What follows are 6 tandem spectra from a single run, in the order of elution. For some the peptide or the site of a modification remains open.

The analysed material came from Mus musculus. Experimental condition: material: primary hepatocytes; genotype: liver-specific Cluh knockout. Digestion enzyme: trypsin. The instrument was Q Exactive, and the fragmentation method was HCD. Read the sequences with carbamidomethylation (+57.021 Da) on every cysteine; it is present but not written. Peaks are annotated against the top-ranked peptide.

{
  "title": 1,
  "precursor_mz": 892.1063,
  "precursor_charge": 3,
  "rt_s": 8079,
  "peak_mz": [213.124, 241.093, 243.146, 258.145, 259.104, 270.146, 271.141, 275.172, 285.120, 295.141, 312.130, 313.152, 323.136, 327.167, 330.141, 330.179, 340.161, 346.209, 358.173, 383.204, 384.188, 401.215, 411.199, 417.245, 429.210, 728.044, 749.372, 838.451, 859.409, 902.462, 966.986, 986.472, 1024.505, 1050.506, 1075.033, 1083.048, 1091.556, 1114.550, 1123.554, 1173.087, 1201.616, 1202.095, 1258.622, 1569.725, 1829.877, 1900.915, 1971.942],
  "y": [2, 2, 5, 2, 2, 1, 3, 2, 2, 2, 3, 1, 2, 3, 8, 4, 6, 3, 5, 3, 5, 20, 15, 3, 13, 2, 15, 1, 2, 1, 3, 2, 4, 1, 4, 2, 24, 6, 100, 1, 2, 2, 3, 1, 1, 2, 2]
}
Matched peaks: y2 +QK = 275.172; y3 +A = 346.209; y4 +A = 417.245; y16 2+ = 902.462; y17 2+ +E = 966.986; y18 2+ +D = 1024.505; y19 2+ +T = 1075.033; y20 2+ +P = 1123.554; y21 2+ +V = 1173.087; y24 2+ +GGG = 1258.622; b5 = 330.141; b6 +V = 429.210; y2-NH3 = 258.145; y20-CH4SO 2+ = 1091.556; y20-H2O 2+ = 1114.550; b5-H2O = 312.130; b6-H2O = 411.199; a6 = 401.215; int(SGGG) = 259.104; int(AAQ) = 271.141; int(QATG) = 358.173
Peptide matches: {"ASGGGVPTDEEQATGLEREIM[Oxidation]IAAQK": "probable"}
Calculated mass: 2673.2916 Da

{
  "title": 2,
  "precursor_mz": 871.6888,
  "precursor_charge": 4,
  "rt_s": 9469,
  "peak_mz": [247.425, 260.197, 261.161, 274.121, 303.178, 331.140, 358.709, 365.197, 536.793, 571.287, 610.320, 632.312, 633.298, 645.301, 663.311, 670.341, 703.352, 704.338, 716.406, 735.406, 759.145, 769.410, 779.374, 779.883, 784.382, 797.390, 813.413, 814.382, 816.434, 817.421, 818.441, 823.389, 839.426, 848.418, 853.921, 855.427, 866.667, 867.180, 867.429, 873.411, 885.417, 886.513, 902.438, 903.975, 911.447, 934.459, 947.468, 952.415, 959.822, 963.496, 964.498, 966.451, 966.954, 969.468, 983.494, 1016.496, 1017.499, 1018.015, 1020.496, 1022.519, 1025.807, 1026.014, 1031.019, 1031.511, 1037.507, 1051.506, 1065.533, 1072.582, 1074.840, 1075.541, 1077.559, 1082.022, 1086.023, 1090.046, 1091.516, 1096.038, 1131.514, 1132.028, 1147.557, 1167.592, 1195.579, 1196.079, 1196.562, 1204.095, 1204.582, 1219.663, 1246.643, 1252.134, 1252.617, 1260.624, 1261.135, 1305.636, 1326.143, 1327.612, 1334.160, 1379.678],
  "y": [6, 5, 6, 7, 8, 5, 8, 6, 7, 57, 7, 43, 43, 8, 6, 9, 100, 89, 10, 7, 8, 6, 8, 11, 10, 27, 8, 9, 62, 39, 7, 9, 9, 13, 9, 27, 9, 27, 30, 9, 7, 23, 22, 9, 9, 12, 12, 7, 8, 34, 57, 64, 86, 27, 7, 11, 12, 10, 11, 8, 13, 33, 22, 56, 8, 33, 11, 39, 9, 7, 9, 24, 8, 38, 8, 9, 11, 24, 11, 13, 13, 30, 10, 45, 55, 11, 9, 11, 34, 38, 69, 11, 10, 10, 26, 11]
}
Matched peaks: y2 +QR = 303.178; y5 +SNQ = 632.312; y6 +A = 703.352; y7 +I = 816.434; y8 +F = 963.496; b14 2+ = 797.390; b17 2+ +TGW = 969.468; b18 2+ +I = 1026.014; b19 2+ +Q = 1090.046; b20 2+ +N[Deamidated] = 1147.557; b21 3+ +G = 784.382; b22 2+ +G = 1204.582; b23 2+ +L = 1261.135; b18-NH3 2+ = 1017.499; b22-H2O 2+ = 1195.579; b22-NH3 2+ = 1196.079; b23-NH3 2+ = 1252.617; b24-NH3 2+ = 1326.143; parent-H2O 4+ = 867.180; parent-NH3 4+ = 867.429
Peptide matches: {"QVVSRDLEEETGLHTGWIQN[Deamidated]GGLFIASNQQR": "uncertain", "QVVSRDLEEETGLHTGWIQNGGLFIASNQ[Deamidated]QR": "outside chance", "QVVSRDLEEETGLHTGWIQNGGLFIASN[Deamidated]QQR": "outside chance", "QVVSRDLEEETGLHTGWIQNGGLFIASNQQ[Deamidated]R": "outside chance"}
The site of the modification is ambiguous.

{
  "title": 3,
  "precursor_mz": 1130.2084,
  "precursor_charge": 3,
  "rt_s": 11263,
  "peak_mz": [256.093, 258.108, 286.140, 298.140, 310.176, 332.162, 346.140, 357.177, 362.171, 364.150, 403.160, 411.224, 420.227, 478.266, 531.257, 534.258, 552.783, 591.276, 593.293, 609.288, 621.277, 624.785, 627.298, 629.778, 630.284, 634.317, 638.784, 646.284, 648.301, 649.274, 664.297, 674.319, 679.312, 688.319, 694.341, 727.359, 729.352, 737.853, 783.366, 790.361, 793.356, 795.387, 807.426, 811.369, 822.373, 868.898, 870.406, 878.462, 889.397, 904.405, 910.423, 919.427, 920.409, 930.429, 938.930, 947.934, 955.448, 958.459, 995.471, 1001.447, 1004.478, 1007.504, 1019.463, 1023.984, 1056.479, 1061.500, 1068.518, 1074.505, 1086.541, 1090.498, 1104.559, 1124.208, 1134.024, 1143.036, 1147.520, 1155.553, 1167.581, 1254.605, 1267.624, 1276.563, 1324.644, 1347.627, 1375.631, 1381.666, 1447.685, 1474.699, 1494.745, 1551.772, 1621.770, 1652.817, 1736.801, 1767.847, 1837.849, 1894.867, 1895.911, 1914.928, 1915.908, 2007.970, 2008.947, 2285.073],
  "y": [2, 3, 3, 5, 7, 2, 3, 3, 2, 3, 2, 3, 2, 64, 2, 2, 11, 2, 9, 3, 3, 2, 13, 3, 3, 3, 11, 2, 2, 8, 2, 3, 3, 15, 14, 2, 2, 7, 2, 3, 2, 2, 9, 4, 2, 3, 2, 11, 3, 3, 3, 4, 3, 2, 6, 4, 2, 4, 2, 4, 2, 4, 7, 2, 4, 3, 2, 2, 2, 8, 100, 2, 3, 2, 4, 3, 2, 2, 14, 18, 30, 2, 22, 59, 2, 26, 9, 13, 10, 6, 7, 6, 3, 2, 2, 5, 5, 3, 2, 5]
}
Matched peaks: y2 +YK = 310.176; y4 +PA = 478.266; y5 +D = 593.293; y6 +T = 694.341; y7 +L = 807.426; y8 +A = 878.462; y9 +E = 1007.504; y10 +P = 1104.559; y10 2+ = 552.783; y11 +Y = 1267.624; y11 2+ = 634.317; y12 +G = 1324.644; y13 +G = 1381.666; y14 +L = 1494.745; y15 +G = 1551.772; y16 +T = 1652.817; y17 +N[Deamidated] = 1767.847; y18 +F = 1914.928; b6 = 649.274; b10 = 1019.463; b11 +A = 1090.498; b12 +G = 1147.520; b13 +E = 1276.563; b13 2+ = 638.784; b14 +V = 1375.631; b14 2+ = 688.319; b15 +V = 1474.699; b15 2+ = 737.853; b16 +F = 1621.770; b17 +N[Deamidated] = 1736.801; b17 2+ = 868.898; b18 +T = 1837.849; b18 2+ = 919.427; b19 +G = 1894.867; b19 2+ = 947.934; b20 2+ +L = 1004.478; b22 2+ +GG = 1061.500; b23 +Y = 2285.073; b23 2+ = 1143.036; y10-H2O = 1086.541; b10-H2O = 1001.447; b13-H2O 2+ = 629.778; b14-H2O 2+ = 679.312; b18-H2O 2+ = 910.423; b19-H2O 2+ = 938.930; b20-H2O 2+ = 995.471; b21-H2O 2+ = 1023.984; b23-H2O 2+ = 1134.024; a6 = 621.277; a14 = 1347.627; parent-H2O 3+ = 1124.208; int(AGE) = 258.108; int(GEV) = 286.140; int(PEA) = 298.140; int(PAY) = 332.162; int(FN[Deamidated]T-H2O) = 346.140; int(VAGE) = 357.177; int(VFN[Deamidated]) = 362.171; int(FN[Deamidated]T) = 364.150; int(PEAL) = 411.224; int(PEALTD) = 627.298; b13-H2O 2+ M+1 = 630.284
Peptide matches: {"GYSFGHPSSVAGEVVFN[Deamidated]TGLGGYPEALTDPAYK": "secure"}
Calculated mass: 3387.5936 Da

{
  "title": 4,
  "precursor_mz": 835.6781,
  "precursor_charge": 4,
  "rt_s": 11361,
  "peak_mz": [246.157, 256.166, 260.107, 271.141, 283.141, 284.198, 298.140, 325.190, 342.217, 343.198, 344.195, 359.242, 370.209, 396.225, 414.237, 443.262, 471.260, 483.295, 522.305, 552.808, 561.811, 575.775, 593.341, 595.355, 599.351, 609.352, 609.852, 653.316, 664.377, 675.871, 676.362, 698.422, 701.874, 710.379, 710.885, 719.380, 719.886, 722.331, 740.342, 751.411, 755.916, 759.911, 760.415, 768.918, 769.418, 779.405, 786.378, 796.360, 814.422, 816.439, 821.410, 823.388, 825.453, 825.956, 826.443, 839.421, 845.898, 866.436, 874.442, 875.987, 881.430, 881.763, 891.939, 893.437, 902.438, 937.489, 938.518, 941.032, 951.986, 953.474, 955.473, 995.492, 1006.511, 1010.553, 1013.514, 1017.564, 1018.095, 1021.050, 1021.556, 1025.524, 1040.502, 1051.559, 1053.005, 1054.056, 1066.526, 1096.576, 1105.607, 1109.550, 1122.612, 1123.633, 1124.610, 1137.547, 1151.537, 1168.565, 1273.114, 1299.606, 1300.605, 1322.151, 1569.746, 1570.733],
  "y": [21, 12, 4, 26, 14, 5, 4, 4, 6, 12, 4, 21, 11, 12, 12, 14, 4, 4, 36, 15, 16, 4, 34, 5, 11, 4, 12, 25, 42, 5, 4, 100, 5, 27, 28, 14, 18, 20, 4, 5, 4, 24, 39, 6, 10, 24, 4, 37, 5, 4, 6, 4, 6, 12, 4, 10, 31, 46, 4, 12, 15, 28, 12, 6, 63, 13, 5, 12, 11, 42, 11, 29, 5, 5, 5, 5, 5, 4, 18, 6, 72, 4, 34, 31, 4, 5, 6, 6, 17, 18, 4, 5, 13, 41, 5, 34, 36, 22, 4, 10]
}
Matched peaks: no ion series assigned
Peptide matches: no peptide assigned

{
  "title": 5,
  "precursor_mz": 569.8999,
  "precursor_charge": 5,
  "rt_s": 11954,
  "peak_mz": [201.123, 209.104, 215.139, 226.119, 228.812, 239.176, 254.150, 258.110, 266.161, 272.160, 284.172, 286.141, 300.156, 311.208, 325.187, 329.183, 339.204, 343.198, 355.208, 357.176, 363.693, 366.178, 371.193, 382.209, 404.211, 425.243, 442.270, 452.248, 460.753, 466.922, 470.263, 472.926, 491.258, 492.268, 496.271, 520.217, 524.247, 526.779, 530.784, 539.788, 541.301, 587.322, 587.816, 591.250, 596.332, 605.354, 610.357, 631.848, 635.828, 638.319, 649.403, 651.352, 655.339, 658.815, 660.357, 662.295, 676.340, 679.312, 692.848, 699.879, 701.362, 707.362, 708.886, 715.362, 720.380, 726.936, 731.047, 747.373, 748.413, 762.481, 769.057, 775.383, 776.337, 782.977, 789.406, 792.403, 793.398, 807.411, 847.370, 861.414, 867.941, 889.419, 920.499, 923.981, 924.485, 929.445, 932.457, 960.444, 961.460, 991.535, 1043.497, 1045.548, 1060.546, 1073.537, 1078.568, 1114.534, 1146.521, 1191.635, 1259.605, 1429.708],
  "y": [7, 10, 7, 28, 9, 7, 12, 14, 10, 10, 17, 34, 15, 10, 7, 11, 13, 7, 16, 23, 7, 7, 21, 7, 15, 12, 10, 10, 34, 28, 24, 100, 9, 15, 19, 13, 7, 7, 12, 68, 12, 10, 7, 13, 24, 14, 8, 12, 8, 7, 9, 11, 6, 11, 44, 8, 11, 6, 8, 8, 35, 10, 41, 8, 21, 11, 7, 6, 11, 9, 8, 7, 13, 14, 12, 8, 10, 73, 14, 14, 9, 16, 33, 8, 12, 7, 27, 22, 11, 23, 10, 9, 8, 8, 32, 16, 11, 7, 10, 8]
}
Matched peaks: y2 +HK = 284.172; y3 +A = 355.208; y4 +H = 492.268; y5 +L = 605.354; y6 +D = 720.380; y7 +S = 807.411; y7 2+ = 404.211; y8 +L = 920.499; y8 2+ = 460.753; y9 +A = 991.535; y9 2+ = 496.271; y10 +S = 1078.568; y10 2+ = 539.788; y11 2+ +L = 596.332; y12 2+ +A = 631.848; y13 2+ +G = 660.357; y14 2+ +P = 708.886; y14 3+ = 472.926; y21 2+ = 1060.546; y21 3+ = 707.362; y22 3+ +A = 731.047; y23 3+ +N = 769.057; b3 +VAD = 286.141; b4 +A = 357.176; b5 +L = 470.263; b6 +A = 541.301; b7 +N = 655.339; b14 2+ = 658.815; b15 +L = 1429.708; b15 2+ = 715.362; b17 2+ +PG = 792.403; y2-H2O = 266.161; y7-H2O = 789.406; y10-H2O 2+ = 530.784; y11-H2O 2+ = 587.322; y11-NH3 2+ = 587.816; y13-H2O 2+ = 651.352; y14-H2O 2+ = 699.879; b5-H2O = 452.248; b7-NH3 = 638.319; a4 = 329.183; a5 = 442.270; int(LS) = 201.123; int(HA) = 209.104; int(PGA) = 226.119; int(ALS-H2O) = 254.150; int(ADA) = 258.110; int(ALS) = 272.160; int(DAL) = 300.156; int(LPGA) = 339.204; int(ALSA) = 343.198; int(DLH) = 366.178; int(ADAL) = 371.193
Peptide matches: {"VADALANAAGHLD[Dehydrated]DLPGALSALSDLHAHK": "uncertain", "VADALANAAGHLDD[Dehydrated]LPGALSALSDLHAHK": "uncertain"}
The site of the modification is ambiguous.

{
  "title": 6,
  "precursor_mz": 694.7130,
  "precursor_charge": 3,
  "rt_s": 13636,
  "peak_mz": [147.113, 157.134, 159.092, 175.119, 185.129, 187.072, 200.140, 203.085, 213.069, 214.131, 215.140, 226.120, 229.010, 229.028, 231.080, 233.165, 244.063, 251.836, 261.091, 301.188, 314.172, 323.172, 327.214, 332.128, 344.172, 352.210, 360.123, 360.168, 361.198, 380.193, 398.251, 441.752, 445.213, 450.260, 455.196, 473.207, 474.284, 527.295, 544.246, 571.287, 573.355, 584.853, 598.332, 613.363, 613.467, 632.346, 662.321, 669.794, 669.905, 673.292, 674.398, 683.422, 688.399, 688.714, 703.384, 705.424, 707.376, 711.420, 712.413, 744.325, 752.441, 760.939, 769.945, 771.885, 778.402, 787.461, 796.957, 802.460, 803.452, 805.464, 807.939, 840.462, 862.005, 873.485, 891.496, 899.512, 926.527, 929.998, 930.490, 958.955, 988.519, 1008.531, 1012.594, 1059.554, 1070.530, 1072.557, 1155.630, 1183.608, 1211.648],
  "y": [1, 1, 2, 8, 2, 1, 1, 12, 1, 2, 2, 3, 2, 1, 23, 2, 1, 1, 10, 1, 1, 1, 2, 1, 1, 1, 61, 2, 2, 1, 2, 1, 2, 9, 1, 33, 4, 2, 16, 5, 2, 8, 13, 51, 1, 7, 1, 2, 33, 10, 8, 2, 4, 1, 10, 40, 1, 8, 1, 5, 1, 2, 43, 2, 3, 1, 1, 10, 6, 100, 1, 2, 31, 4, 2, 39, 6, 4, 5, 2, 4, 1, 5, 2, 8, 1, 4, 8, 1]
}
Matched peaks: y1 +R = 175.119; y2 +W = 361.198; y3 +L = 474.284; y4 +V = 573.355; y5 +T = 674.398; y6 +Q = 802.460; y7 +P = 899.512; y7 2+ = 450.260; y8 +I = 1012.594; y9 2+ +R = 584.853; y10 2+ +G = 613.363; y11 2+ +L = 669.905; y12 2+ +A = 705.424; y13 2+ +E = 769.945; y14 2+ +A = 805.464; y15 2+ +I = 862.005; y16 2+ +E = 926.527; b2 +[Formyl]-AM = 231.080; b3 +E = 360.123; b4 +I = 473.207; b5 +A = 544.246; b6 +E = 673.292; b7 +A = 744.325; b10 +LGR = 1070.530; b11 +I = 1183.608; y2-NH3 = 344.172; y13-H2O 2+ = 760.939; y14-NH3 2+ = 796.957; b2-H2O = 213.069; b4-H2O = 455.196; a2 = 203.085; a3 = 332.128; a4 = 445.213; a11 = 1155.630; parent-H2O 3+ = 688.714; int(IA-CO) = 157.134; int(IA) = 185.129; int(GR) = 214.131; int(PQ) = 226.120; int(ME) = 261.091; int(EIA) = 314.172; int(LGR) = 327.214; int(ALGR) = 398.251; immonium W = 159.092
Peptide matches: {"[Formyl]-AMEIAEALGRIPQTVLWR": "probable"}
Calculated mass: 2081.1092 Da